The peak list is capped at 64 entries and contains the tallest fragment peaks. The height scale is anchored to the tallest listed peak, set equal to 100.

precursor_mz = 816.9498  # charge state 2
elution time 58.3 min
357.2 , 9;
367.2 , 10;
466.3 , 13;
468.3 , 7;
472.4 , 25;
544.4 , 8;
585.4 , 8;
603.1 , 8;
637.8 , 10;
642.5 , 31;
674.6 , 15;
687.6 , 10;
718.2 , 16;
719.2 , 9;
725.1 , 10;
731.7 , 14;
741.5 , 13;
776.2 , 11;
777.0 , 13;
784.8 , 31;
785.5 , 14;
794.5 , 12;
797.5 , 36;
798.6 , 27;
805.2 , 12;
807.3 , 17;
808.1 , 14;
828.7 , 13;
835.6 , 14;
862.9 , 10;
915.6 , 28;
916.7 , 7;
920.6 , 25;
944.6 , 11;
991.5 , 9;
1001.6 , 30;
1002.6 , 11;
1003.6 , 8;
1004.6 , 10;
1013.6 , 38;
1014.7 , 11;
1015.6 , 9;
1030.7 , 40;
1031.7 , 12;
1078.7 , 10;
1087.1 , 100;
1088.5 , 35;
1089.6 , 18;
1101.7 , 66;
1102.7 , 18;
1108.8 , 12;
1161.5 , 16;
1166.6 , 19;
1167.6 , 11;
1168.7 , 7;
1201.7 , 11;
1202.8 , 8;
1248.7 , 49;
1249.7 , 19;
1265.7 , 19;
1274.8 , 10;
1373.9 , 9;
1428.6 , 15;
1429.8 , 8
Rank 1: IGDVM(+15.99)ADSSVGILVLK (prob. 99%)
Chemical formula: C71H125N17O24S
Calculated mass: 1631.8804 Da
Mass error: +2.8 ppm
Backbone bonds with an ion: 11 of 15
Precursor neutral mass: 1631.885 Da
Order not shown by the fragments: I1-D3, G11-I12, L15-K16
Fragment ions: 472.4: y4 | 642.5: y6 | 741.5: y7 | 828.7: y8 | 915.6: y9 | 1030.7: y10 | 1101.7: y11 | 1248.7: y12 | 674.6: y13^2 | 991.5: b10 | 1161.5: b12 | 1274.8: b13 | 1373.9: b14 | 1013.6: y10-NH3 | 367.2: b4-H2O | 357.2: a4 | 585.4: y5 or b6-H2O | 916.7: y9 M+1 | 1014.7: y10-NH3 M+1 | 1031.7: y10 M+1 | 1102.7: y11 M+1 | 1249.7: y12 M+1

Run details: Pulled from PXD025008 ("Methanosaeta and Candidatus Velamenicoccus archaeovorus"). The sample: run type: fraction series; organism: Methanosaeta and Candidatus Velamenicoccus archaeovorus (enrichment culture); material: cells; medium: methanogenic medium with limonene as carbon source; fraction: gel slice 10. The digestion used trypsin. MS instrument: LTQ Orbitrap Velos | fragmentation: CID. The fragment scans are low resolution (about ±0.5 m/z).